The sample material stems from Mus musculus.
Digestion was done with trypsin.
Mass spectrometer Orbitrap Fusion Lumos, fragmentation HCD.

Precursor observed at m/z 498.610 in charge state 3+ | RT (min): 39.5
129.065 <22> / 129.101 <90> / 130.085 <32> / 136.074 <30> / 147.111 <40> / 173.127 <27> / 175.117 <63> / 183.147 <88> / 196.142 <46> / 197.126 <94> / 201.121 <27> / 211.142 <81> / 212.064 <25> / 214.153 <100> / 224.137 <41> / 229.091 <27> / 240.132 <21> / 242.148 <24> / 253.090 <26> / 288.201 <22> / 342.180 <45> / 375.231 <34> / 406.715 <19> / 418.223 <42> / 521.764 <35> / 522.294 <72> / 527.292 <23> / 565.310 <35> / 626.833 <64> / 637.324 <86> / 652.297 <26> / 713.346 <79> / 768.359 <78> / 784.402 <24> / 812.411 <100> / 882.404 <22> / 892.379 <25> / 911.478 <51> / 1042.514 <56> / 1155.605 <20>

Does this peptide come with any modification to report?
No, nothing to report.

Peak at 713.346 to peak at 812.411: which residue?
The spacing comes out at 99.065. That corresponds to valine (V), residue mass 99.068.

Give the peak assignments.
214.153 = a_2, 812.411 = y_7, 129.101 = y_1-H2O, 713.346 = y_6, 626.833 = y_11(2+), 1042.514 = y_9, 911.478 = y_8, 342.180 = int. PLM, 418.223 = y_11(3+), 224.137 = b_2-H2O, 147.111 = y_1, 521.764 = y_9(2+), 565.310 = b_5-H2O, 130.085 = y_1-NH3, 242.148 = b_2, 527.292 = y_4, 1155.605 = y_10, 406.715 = y_7(2+)

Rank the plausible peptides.
QLPLMVVGEHKDK (very strong, 99%)
Likely also present: NNMDFSIR, charge 2, m/z 498.73; its peaks: 175.117 = y_1, 229.091 = b_2, 288.201 = y_2, 375.231 = y_3, 522.294 = y_4, 637.324 = y_5, 768.359 = y_6, 882.404 = y_7